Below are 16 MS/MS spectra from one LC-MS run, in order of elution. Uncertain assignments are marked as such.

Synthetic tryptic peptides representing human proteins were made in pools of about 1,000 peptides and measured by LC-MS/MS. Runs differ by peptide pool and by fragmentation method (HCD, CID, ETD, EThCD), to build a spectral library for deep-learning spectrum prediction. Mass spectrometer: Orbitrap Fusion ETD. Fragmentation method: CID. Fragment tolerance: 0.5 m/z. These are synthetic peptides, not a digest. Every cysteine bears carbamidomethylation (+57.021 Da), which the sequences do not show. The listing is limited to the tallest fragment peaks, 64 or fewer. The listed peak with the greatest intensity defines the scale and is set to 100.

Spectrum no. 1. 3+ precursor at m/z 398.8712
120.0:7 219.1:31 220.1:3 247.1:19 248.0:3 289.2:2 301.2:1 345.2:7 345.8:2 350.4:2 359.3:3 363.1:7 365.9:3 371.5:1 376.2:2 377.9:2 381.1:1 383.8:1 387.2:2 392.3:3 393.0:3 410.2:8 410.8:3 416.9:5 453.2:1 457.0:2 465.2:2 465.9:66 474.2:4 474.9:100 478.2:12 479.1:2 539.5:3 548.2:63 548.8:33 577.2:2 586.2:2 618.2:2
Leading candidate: VFENKVN[+0.9840]SEK
Posterior probability: 0.99
Mods: deamidation on N7 | Calculated mass: 1193.5928 Da | Mass error: -0.9 ppm | Observed mass: 1193.592 Da
Matched peaks: 363.1 is y3, 478.2 is y4, 577.2 is y5, 410.2 is y7++, 474.9 is y8++, 548.2 is y9++, 247.1 is b2, 618.2 is b5, 359.3 is b6++, 416.9 is b7++, 345.2 is y3-H2O, 465.9 is y8-H2O++, 219.1 is a2, 120.0 is immonium F, 479.1 is y4 13C

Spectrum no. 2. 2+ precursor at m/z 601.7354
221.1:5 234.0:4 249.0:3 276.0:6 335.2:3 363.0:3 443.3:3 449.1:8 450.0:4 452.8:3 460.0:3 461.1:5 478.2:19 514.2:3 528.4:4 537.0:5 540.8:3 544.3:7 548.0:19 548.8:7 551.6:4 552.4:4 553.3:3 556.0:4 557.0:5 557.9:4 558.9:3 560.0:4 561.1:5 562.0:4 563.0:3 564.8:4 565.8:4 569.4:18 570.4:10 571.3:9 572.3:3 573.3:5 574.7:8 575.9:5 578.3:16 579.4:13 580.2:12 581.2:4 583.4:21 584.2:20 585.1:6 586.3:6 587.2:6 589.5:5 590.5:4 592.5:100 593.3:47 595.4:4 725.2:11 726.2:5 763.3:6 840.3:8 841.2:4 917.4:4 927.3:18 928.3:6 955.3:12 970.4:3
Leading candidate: CN[+0.9840]SDFENTSK
Posterior probability: 0.99
Mods: deamidation on N2 | Calculated mass: 1201.4557 Da | Mass error: +0.4 ppm | Observed mass: 1201.456 Da
Matched peaks: 234.0 is y2, 335.2 is y3, 449.1 is y4, 578.3 is y5, 725.2 is y6, 840.3 is y7, 927.3 is y8, 276.0 is b2, 363.0 is b3, 478.2 is b4, 561.1 is y5-NH3, 460.0 is b4-H2O, 592.5 is precursor-H2O++, 841.2 is y7 13C, 928.3 is y8 13C

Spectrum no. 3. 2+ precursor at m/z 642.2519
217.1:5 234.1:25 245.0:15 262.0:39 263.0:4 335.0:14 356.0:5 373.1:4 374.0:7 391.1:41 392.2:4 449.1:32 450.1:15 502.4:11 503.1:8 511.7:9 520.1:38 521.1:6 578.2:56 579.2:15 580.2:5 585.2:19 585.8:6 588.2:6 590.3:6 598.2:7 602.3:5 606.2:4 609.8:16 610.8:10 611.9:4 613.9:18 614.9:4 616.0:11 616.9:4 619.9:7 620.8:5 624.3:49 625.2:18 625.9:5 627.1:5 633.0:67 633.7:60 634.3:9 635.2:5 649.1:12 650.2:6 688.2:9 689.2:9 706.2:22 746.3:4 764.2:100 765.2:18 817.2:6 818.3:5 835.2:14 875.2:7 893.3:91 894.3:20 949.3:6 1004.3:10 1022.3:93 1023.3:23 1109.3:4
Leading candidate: NFEEN[+0.9840]AENCR
Posterior probability: 0.90
Mods: deamidation on N5 | Calculated mass: 1282.4884 Da | Mass error: +0.6 ppm | Observed mass: 1282.489 Da
Matched peaks: 335.0 is y2, 449.1 is y3, 578.2 is y4, 649.1 is y5, 764.2 is y6, 893.3 is y7, 1022.3 is y8, 511.7 is y8++, 585.2 is y9++, 262.0 is b2, 391.1 is b3, 520.1 is b4, 635.2 is b5, 706.2 is b6, 835.2 is b7, 949.3 is b8, 1109.3 is b9, 746.3 is y6-H2O, 875.2 is y7-H2O, 1004.3 is y8-H2O, 245.0 is b2-NH3, 373.1 is b3-H2O, 374.0 is b3-NH3, 503.1 is b4-NH3, 688.2 is b6-H2O, 689.2 is b6-NH3, 817.2 is b7-H2O, 234.1 is a2, 633.0 is precursor-H2O++, 392.2 is b3 13C, 521.1 is b4 13C, 579.2 is y4 13C, 650.2 is y5 13C, 765.2 is y6 13C, 894.3 is y7 13C, 1023.3 is y8 13C

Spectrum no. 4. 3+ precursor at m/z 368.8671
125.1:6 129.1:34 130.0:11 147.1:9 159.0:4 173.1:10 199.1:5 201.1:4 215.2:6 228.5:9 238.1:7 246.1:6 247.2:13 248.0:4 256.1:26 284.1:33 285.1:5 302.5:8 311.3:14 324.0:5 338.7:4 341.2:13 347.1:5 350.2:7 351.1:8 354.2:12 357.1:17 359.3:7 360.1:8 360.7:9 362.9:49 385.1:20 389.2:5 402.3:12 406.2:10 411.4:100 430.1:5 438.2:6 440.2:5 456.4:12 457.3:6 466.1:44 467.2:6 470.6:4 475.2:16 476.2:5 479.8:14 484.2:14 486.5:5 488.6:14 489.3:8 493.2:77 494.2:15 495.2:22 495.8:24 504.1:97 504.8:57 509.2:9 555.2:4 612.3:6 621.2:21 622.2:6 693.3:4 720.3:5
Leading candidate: PWTVKSCVK
Posterior probability: 0.99
Mods: only the fixed ones | Calculated mass: 1103.5798 Da | Mass error: -0.3 ppm | Observed mass: 1103.579 Da
Matched peaks: 147.1 is y1, 246.1 is y2, 406.2 is y3, 493.2 is y4, 247.2 is y4++, 621.2 is y5, 311.3 is y5++, 720.3 is y6, 360.7 is y6++, 411.4 is y7++, 504.1 is y8++, 284.1 is b2, 385.1 is b3, 484.2 is b4, 612.3 is b5, 350.2 is b6++, 479.8 is b8++, 129.1 is y1-H2O, 389.2 is y3-NH3, 475.2 is y4-H2O, 402.3 is y7-H2O++, 341.2 is b6-H2O++, 256.1 is a2, 357.1 is a3, 362.9 is precursor-H2O+++, 159.0 is immonium W, 476.2 is y4-H2O 13C, 494.2 is y4 13C, 622.2 is y5 13C

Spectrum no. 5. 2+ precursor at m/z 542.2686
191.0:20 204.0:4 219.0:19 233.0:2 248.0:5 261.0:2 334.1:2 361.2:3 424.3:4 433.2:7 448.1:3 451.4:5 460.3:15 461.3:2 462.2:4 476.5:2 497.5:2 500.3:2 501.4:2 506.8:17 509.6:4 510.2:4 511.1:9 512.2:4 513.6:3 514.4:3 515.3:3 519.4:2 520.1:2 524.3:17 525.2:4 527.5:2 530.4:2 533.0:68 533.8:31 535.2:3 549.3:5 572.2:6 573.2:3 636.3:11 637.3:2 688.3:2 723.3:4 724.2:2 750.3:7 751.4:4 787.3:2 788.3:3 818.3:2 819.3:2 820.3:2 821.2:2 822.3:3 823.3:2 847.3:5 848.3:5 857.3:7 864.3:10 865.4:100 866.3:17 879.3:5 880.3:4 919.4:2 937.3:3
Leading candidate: AFN[+0.9840]NSSTLTK
Posterior probability: 0.90
Other contenders: AFNN[+0.9840]SSTLTK, 0.10
Same sequence; the site is what is uncertain.
Mods: deamidation on N3 | Calculated mass: 1082.5244 Da | Mass error: -1.6 ppm | Observed mass: 1082.523 Da
Matched peaks, assuming the first: 248.0 is y2, 361.2 is y3, 462.2 is y4, 549.3 is y5, 636.3 is y6, 750.3 is y7, 865.4 is y8, 433.2 is y8++, 506.8 is y9++, 219.0 is b2, 334.1 is b3, 448.1 is b4, 535.2 is b5, 723.3 is b7, 937.3 is b9, 847.3 is y8-H2O, 818.3 is b8-H2O, 919.4 is b9-H2O, 191.0 is a2, 533.0 is precursor-H2O++, 637.3 is y6 13C, 724.2 is b7 13C, 751.4 is y7 13C, 866.3 is y8 13C

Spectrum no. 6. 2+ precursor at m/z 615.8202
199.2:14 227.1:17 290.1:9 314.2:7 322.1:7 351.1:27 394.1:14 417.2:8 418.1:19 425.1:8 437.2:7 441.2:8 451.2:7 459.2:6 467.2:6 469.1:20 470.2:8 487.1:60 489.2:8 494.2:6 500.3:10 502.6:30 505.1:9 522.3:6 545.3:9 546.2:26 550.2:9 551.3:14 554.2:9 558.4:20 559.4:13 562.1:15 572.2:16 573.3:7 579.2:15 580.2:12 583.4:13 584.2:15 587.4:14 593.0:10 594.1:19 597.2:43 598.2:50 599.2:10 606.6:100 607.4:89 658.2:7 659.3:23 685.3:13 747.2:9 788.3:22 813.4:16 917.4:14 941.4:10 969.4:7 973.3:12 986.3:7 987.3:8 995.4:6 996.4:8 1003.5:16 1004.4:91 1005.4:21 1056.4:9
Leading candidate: ILSEELQQN[+0.9840]R
Posterior probability: 0.98
Mods: deamidation on N9 | Calculated mass: 1229.6252 Da | Mass error: +0.5 ppm | Observed mass: 1229.626 Da
Matched peaks: 290.1 is y2, 418.1 is y3, 546.2 is y4, 659.3 is y5, 788.3 is y6, 917.4 is y7, 459.2 is y7++, 1004.4 is y8, 502.6 is y8++, 227.1 is b2, 314.2 is b3, 572.2 is b5, 685.3 is b6, 813.4 is b7, 941.4 is b8, 1056.4 is b9, 986.3 is y8-H2O, 987.3 is y8-NH3, 425.1 is b4-H2O, 554.2 is b5-H2O, 199.2 is a2, 606.6 is precursor-H2O++, 573.3 is b5 13C, 1005.4 is y8 13C

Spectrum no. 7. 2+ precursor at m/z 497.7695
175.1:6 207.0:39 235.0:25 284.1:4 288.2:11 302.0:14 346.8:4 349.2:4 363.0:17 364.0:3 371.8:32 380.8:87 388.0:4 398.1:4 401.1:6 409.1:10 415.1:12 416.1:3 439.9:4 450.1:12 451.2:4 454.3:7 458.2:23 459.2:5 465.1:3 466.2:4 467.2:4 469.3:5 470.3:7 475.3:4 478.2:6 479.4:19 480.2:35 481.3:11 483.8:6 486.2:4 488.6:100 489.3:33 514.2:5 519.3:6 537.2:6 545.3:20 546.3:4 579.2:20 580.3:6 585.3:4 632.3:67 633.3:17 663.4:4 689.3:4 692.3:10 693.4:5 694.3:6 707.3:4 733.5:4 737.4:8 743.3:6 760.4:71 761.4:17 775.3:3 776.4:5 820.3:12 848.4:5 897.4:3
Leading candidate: FSQSSGLLR
Posterior probability: 0.98
Mods: none | Calculated mass: 993.5243 Da | Mass error: +0.1 ppm | Observed mass: 993.524 Da
Matched peaks: 175.1 is y1, 288.2 is y2, 401.1 is y3, 458.2 is y4, 545.3 is y5, 632.3 is y6, 760.4 is y7, 380.8 is y7++, 235.0 is b2, 363.0 is b3, 450.1 is b4, 537.2 is b5, 707.3 is b7, 820.3 is b8, 743.3 is y7-NH3, 371.8 is y7-H2O++, 415.1 is y8-H2O++, 689.3 is b7-H2O, 207.0 is a2, 488.6 is precursor-H2O++, 364.0 is b3 13C, 451.2 is b4 13C, 459.2 is y4 13C, 546.3 is y5 13C, 633.3 is y6 13C, 761.4 is y7 13C

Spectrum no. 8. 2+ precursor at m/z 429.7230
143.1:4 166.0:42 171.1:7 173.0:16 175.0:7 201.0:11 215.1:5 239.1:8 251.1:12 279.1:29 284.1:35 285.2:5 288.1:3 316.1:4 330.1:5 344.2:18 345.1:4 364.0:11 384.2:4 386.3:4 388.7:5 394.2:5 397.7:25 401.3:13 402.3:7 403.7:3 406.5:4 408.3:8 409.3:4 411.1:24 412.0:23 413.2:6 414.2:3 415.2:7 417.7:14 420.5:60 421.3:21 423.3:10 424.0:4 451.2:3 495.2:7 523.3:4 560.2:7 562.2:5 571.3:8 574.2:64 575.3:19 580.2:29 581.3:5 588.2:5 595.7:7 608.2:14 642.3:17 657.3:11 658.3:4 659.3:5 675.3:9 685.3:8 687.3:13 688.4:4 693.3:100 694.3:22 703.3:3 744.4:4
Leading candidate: IHLSELM[+15.9949]
Posterior probability: 0.98
Mods: oxidation on M7 | Calculated mass: 857.4317 Da | Mass error: -0.3 ppm | Observed mass: 857.431 Da
Matched peaks: 166.0 is y1, 279.1 is y2, 495.2 is y4, 608.2 is y5, 251.1 is b2, 451.2 is b4, 580.2 is b5, 693.3 is b6, 562.2 is b5-H2O, 675.3 is b6-H2O, 364.0 is b3 or y6-H2O++, 420.5 is precursor-H2O++, 581.3 is b5 13C, 694.3 is b6 13C

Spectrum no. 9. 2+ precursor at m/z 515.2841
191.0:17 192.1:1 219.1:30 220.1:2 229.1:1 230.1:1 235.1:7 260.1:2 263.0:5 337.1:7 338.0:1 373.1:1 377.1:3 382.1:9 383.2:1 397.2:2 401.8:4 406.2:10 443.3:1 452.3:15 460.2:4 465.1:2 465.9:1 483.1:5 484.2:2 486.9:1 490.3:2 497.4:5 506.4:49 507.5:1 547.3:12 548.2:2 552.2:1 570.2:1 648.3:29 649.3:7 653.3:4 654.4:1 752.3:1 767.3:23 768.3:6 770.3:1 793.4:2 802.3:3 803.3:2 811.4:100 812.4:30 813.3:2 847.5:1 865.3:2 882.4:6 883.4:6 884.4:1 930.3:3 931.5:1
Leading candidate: FAYTSSLIK
Posterior probability: 0.99
Mods: none | Calculated mass: 1028.5542 Da | Mass error: -0.6 ppm | Observed mass: 1028.554 Da
Matched peaks: 460.2 is y4, 547.3 is y5, 648.3 is y6, 811.4 is y7, 406.2 is y7++, 882.4 is y8, 219.1 is b2, 382.1 is b3, 483.1 is b4, 883.4 is b8, 793.4 is y7-H2O, 465.1 is b4-H2O, 191.0 is a2, 506.4 is precursor-H2O++, 383.2 is b3 13C, 484.2 is b4 13C, 548.2 is y5 13C, 649.3 is y6 13C, 812.4 is y7 13C, 884.4 is b8 13C

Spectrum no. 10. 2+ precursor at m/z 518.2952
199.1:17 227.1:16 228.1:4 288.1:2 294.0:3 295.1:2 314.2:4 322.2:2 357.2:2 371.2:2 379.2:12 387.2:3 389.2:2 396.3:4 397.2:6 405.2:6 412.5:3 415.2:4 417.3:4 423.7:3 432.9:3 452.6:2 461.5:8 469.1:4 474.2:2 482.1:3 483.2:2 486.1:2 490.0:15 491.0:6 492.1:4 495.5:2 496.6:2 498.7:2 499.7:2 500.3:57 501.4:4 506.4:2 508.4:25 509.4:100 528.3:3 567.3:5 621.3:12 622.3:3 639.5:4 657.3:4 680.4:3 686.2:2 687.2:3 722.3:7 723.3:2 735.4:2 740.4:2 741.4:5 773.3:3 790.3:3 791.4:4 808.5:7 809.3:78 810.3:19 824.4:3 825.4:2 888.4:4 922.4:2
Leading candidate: LLSTLEGFR
Posterior probability: 0.99
Mods: none | Calculated mass: 1034.5760 Da | Mass error: -0.2 ppm | Observed mass: 1034.576 Da
Matched peaks: 322.2 is y2, 379.2 is y3, 508.4 is y4, 621.3 is y5, 722.3 is y6, 809.3 is y7, 405.2 is y7++, 922.4 is y8, 227.1 is b2, 314.2 is b3, 415.2 is b4, 528.3 is b5, 657.3 is b6, 791.4 is y7-H2O, 397.2 is b4-H2O, 199.1 is a2, 387.2 is a4, 509.4 is precursor-H2O++, 622.3 is y5 13C, 723.3 is y6 13C, 810.3 is y7 13C

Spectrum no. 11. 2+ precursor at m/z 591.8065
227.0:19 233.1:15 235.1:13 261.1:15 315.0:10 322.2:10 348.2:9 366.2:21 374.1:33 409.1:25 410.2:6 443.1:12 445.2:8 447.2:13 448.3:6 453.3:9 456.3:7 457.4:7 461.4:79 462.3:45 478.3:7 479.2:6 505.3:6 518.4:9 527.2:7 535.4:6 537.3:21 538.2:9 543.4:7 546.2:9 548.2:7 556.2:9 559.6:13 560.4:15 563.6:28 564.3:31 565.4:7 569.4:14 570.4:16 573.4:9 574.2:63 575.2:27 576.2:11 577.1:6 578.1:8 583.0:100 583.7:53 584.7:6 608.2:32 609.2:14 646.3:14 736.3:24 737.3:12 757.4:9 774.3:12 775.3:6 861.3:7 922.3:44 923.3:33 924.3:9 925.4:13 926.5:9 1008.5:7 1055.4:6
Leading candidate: FLWQAQSFR
Posterior probability: 0.99
Mods: none | Calculated mass: 1181.5982 Da | Mass error: +0.2 ppm | Observed mass: 1181.598 Da
Matched peaks: 322.2 is y2, 409.1 is y3, 537.3 is y4, 608.2 is y5, 736.3 is y6, 922.3 is y7, 518.4 is y8++, 261.1 is b2, 447.2 is b3, 646.3 is b5, 774.3 is b6, 861.3 is b7, 1008.5 is b8, 233.1 is a2, 583.0 is precursor-H2O++, 583.7 is precursor-NH3++, 410.2 is y3 13C, 538.2 is y4 13C, 609.2 is y5 13C, 737.3 is y6 13C, 775.3 is b6 13C, 923.3 is y7 13C

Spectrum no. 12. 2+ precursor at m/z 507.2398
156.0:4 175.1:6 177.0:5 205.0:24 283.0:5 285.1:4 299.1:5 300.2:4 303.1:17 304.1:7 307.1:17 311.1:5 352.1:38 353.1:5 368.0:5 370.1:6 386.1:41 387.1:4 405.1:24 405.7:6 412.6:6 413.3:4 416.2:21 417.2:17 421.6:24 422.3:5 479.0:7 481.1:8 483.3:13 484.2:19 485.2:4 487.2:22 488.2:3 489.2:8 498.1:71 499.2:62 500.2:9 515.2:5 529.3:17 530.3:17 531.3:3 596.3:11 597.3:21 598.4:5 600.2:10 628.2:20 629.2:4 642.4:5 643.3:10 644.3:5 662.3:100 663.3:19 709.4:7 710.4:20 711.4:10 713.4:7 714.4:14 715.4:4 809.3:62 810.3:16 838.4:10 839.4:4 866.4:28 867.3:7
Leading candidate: FGFYLTEH
Posterior probability: 0.99
Mods: none | Calculated mass: 1012.4654 Da | Mass error: -0.4 ppm | Observed mass: 1012.465 Da
Matched peaks: 156.0 is y1, 285.1 is y2, 386.1 is y3, 499.2 is y4, 662.3 is y5, 809.3 is y6, 405.1 is y6++, 866.4 is y7, 205.0 is b2, 352.1 is b3, 515.2 is b4, 628.2 is b5, 368.0 is y3-H2O, 481.1 is y4-H2O, 177.0 is a2, 600.2 is a5, 498.1 is precursor-H2O++, 353.1 is b3 13C, 387.1 is y3 13C, 500.2 is y4 13C, 629.2 is b5 13C, 663.3 is y5 13C, 810.3 is y6 13C, 867.3 is y7 13C

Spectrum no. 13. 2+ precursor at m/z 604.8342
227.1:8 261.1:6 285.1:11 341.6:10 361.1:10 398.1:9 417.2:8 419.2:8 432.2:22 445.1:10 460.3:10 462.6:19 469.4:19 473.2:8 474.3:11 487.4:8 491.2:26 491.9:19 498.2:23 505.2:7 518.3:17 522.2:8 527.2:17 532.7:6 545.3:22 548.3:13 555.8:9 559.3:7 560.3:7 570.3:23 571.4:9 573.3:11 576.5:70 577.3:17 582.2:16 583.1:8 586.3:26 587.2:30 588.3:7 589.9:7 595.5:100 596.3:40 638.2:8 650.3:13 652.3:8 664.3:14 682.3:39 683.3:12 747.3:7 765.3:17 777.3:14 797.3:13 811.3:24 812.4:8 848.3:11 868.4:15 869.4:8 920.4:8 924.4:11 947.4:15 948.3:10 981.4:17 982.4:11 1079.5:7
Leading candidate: [+42.0106]-LELEHLASVR
Posterior probability: 0.55
Observed mass: 1207.654 Da
Matched peaks: 361.1 is y3, 432.2 is y4, 545.3 is y5, 682.3 is y6, 341.6 is y6++, 811.3 is y7, 924.4 is y8, 462.6 is y8++, 285.1 is b2, 398.1 is b3, 527.2 is b4, 664.3 is b5, 777.3 is b6, 848.3 is b7, 595.5 is precursor-H2O++, 683.3 is y6 13C, 812.4 is y7 13C

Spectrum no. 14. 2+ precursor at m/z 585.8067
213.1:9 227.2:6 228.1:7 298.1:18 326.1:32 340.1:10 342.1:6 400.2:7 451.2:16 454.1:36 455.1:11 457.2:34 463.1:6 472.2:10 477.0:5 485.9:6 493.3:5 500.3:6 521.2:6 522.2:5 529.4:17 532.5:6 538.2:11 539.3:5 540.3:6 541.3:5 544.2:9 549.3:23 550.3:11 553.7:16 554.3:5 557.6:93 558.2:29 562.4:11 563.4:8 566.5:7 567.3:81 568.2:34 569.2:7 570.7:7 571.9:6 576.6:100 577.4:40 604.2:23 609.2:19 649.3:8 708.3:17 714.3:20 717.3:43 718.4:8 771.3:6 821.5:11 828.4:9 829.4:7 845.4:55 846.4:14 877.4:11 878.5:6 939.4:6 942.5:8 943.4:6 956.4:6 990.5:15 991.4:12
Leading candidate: [+26.0157]-LWQLM[+15.9949]GPAGR
Posterior probability: 0.75
Observed mass: 1169.599 Da
Matched peaks: 400.2 is y4, 457.2 is y5, 604.2 is y6, 717.3 is y7, 845.4 is y8, 326.1 is b2, 454.1 is b3, 567.3 is b4, 714.3 is b5, 771.3 is b6, 939.4 is b8, 828.4 is y8-NH3, 549.3 is b4-H2O, 298.1 is a2, 576.6 is precursor-H2O++, 455.1 is b3 13C, 568.2 is b4 13C, 718.4 is y7 13C, 846.4 is y8 13C

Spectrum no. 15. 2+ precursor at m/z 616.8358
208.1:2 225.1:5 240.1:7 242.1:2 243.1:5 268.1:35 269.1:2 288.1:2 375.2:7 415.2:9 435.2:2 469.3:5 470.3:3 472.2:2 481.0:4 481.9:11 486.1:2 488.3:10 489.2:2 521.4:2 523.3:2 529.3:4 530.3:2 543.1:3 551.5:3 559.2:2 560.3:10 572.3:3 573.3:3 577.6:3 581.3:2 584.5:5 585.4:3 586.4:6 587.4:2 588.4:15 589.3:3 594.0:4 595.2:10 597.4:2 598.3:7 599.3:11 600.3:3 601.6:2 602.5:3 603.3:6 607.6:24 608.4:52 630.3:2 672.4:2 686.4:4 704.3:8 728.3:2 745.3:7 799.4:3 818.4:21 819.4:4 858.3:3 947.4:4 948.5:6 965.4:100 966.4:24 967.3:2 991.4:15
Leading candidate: [+26.0157]-IQFNTDLSLR
Posterior probability: 0.75
Observed mass: 1231.657 Da
Matched peaks: 288.1 is y2, 375.2 is y3, 488.3 is y4, 603.3 is y5, 704.3 is y6, 818.4 is y7, 965.4 is y8, 268.1 is b2, 415.2 is b3, 529.3 is b4, 630.3 is b5, 745.3 is b6, 858.3 is b7, 686.4 is y6-H2O, 947.4 is y8-H2O, 948.5 is y8-NH3, 728.3 is b6-NH3, 240.1 is a2, 607.6 is precursor-H2O++, 489.2 is y4 13C, 819.4 is y7 13C, 966.4 is y8 13C

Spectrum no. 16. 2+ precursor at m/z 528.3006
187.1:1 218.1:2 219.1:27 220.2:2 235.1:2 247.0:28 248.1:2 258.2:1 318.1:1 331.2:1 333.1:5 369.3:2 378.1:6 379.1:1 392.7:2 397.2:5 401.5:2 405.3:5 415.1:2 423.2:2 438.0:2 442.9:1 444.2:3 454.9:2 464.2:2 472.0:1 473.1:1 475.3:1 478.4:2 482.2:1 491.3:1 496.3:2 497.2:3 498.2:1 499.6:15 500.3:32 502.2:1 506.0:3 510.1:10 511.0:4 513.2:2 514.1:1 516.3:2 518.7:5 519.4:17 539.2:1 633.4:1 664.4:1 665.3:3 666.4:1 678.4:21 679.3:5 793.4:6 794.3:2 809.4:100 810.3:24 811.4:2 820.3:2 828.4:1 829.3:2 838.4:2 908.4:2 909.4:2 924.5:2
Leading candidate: FVMFSILAK
Posterior probability: 0.99
Mods: none | Calculated mass: 1054.5885 Da | Mass error: -1.8 ppm | Observed mass: 1054.587 Da
Matched peaks: 444.2 is y4, 678.4 is y6, 809.4 is y7, 405.3 is y7++, 908.4 is y8, 247.0 is b2, 378.1 is b3, 909.4 is b8, 219.1 is a2, 497.2 is a4, 519.4 is precursor-H2O++, 379.1 is b3 13C, 679.3 is y6 13C, 810.3 is y7 13C